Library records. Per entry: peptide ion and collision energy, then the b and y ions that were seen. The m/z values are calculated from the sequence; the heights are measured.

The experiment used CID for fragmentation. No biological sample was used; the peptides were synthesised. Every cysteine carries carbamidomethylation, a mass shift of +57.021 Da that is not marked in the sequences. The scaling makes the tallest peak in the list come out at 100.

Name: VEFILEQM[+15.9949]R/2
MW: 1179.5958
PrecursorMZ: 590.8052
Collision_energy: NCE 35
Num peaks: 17
175.119 2 y(1)
229.118 24 b(2)
322.154 12 y(2)
346.673 2 y(5)^2
376.187 35 b(3)
450.213 28 y(3)
476.750 71 y(7)^2
489.271 38 b(4)
541.271 6 y(8)^2
579.255 70 y(4)
602.355 14 b(5)
692.340 100 y(5)
731.397 19 b(6)
805.424 33 y(6)
859.456 11 b(7)
952.492 66 y(7)
1006.491 8 b(8)

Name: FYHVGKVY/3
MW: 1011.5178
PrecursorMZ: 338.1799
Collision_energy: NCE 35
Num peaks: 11
182.081 7 y(1)
224.603 2 b(3)^2
281.150 1 y(2)
283.171 12 y(5)^2
351.700 6 y(6)^2
366.695 2 b(6)^2
416.229 3 b(7)^2
433.232 100 y(7)^2
448.198 8 b(3)
466.266 8 y(4)
565.334 6 y(5)

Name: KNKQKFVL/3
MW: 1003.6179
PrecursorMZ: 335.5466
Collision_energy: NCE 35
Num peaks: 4
132.102 24 y(1)
317.700 4 y(5)^2
437.269 100 b(7)^2
438.769 8 y(7)^2

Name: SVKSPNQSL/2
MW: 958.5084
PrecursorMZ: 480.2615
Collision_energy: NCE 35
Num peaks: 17
187.108 26 b(2)
219.134 11 y(2)
315.203 16 b(3)
347.193 2 y(3)
371.198 4 b(7)^2
387.211 1 y(7)^2
402.235 5 b(4)
414.714 27 b(8)^2
436.745 1 y(8)^2
461.235 2 y(4)
499.287 2 b(5)
558.288 5 y(5)
613.330 3 b(6)
645.320 59 y(6)
741.389 19 b(7)
773.415 100 y(7)
828.421 4 b(8)

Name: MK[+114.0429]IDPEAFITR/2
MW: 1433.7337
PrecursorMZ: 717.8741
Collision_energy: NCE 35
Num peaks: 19
276.167 5 y(2)
374.186 35 b(2)
389.251 10 y(3)
487.270 39 b(3)
531.285 1 y(9)^2
536.319 11 y(4)
602.297 43 b(4)
607.356 10 y(5)
652.354 22 y(10)^2
699.349 7 b(5)
736.399 2 y(6)
828.392 4 b(6)
833.452 100 y(7)
899.429 7 b(7)
948.479 70 y(8)
1046.498 8 b(8)
1061.563 98 y(9)
1159.582 7 b(9)
1260.629 2 b(10)

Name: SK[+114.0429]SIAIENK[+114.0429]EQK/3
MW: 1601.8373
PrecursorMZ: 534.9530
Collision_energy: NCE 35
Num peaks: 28
265.650 1 b(4)^2
275.171 15 y(2)
301.169 2 b(5)^2
323.680 10 y(4)^2
330.177 18 b(2)
357.711 12 b(6)^2
380.701 28 y(5)^2
404.214 20 y(3)
417.209 7 b(3)
422.232 5 b(7)^2
445.222 20 y(6)^2
479.254 5 b(8)^2
501.764 33 y(7)^2
593.825 9 y(9)^2
600.323 15 b(9)^2
601.330 100 b(5)
637.341 67 y(10)^2
646.352 29 y(4)
664.844 28 b(10)^2
714.414 72 b(6)
728.873 39 b(11)^2
758.410 2 y(11)^2
760.395 60 y(5)
843.457 20 b(7)
889.437 34 y(6)
957.500 4 b(8)
1002.521 4 y(7)
1073.559 3 y(8)

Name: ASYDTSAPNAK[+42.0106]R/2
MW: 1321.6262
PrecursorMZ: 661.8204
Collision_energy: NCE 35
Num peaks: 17
345.224 5 y(2)
416.262 3 y(3)
437.167 6 b(4)
443.741 2 y(8)^2
530.305 2 y(4)
538.214 12 b(5)
582.786 12 y(10)^2
625.246 8 b(6)
626.302 3 y(11)^2
627.357 100 y(5)
696.284 26 b(7)
698.394 29 y(6)
785.426 27 y(7)
886.474 12 y(8)
978.416 2 b(10)
1001.501 7 y(9)
1148.522 4 b(11)

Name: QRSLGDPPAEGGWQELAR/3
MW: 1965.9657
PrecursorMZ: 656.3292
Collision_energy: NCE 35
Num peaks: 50
243.145 1 b(4)^2
244.645 2 y(4)^2
246.156 14 y(2)
285.167 3 b(2)
308.674 2 y(5)^2
329.169 4 b(6)^2
359.240 25 y(3)
372.199 2 b(3)
377.696 7 b(7)^2
401.714 10 y(6)^2
426.222 25 b(8)^2
430.225 9 y(7)^2
458.735 9 y(8)^2
461.741 48 b(9)^2
485.283 8 b(4)
488.283 44 y(4)
523.257 13 y(9)^2
526.262 100 b(10)^2
542.305 13 b(5)
554.773 40 b(11)^2
558.775 5 y(10)^2
583.283 34 b(12)^2
607.302 82 y(11)^2
616.341 45 y(5)
655.828 2 y(12)^2
657.331 1 b(6)
676.323 42 b(13)^2
713.341 9 y(13)^2
740.352 29 b(14)^2
741.852 7 y(14)^2
754.384 15 b(7)
798.394 8 y(15)^2
802.421 26 y(6)
804.874 17 b(15)^2
841.910 3 y(16)^2
851.437 2 b(8)
859.442 36 y(7)
861.416 50 b(16)^2
896.934 37 b(17)^2
916.464 94 y(8)
919.961 5 y(17)^2
922.474 16 b(9)
1045.506 34 y(9)
1051.517 7 b(10)
1108.538 5 b(11)
1116.543 24 y(10)
1165.560 7 b(12)
1213.596 16 y(11)
1310.649 2 y(12)
1351.639 2 b(13)

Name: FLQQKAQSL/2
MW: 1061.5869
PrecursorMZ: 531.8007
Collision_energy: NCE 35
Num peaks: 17
219.134 14 y(2)
261.160 10 b(2)
347.193 2 y(3)
389.218 7 b(3)
401.725 23 y(7)^2
418.230 2 y(4)
422.737 6 b(7)^2
458.267 7 y(8)^2
466.253 100 b(8)^2
517.277 5 b(4)
546.325 8 y(5)
645.372 4 b(5)
674.383 16 y(6)
716.409 6 b(6)
802.442 22 y(7)
844.468 28 b(7)
931.500 4 b(8)

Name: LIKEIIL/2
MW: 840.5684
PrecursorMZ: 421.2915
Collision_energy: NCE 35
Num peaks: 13
132.102 21 y(1)
227.175 28 b(2)
245.186 13 y(2)
299.202 2 b(5)^2
308.207 2 y(5)^2
355.744 25 b(6)^2
364.749 2 y(6)^2
484.313 6 b(4)
487.313 1 y(4)
597.397 28 b(5)
615.408 84 y(5)
710.481 100 b(6)
728.492 5 y(6)

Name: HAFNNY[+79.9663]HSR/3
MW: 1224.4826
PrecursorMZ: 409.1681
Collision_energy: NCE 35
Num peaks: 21
175.119 14 y(1)
200.109 9 y(3)^2
209.103 37 b(2)
235.611 2 b(4)^2
262.151 31 y(2)
292.632 1 b(5)^2
321.623 9 y(4)^2
356.172 5 b(3)
378.645 26 y(5)^2
399.210 65 y(3)
435.666 24 y(6)^2
470.215 13 b(4)
482.677 13 b(7)^2
509.201 82 y(7)^2
526.193 8 b(8)^2
544.719 100 y(8)^2
584.258 25 b(5)
642.240 9 y(4)
756.282 5 y(5)
827.287 6 b(6)
870.325 3 y(6)

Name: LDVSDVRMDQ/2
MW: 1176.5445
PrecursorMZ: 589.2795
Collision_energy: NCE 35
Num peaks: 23
229.118 17 b(2)
262.103 11 y(2)
324.660 1 y(5)^2
328.187 13 b(3)
382.174 5 y(6)^2
393.144 10 y(3)
415.219 13 b(4)
425.690 5 y(7)^2
458.731 15 b(8)^2
475.224 44 y(8)^2
516.245 14 b(9)^2
530.246 36 b(5)
532.737 25 y(9)^2
549.245 44 y(4)
629.314 14 b(6)
648.313 37 y(5)
763.340 51 y(6)
785.415 19 b(7)
850.372 100 y(7)
916.456 17 b(8)
949.441 45 y(8)
1031.483 35 b(9)
1064.468 8 y(9)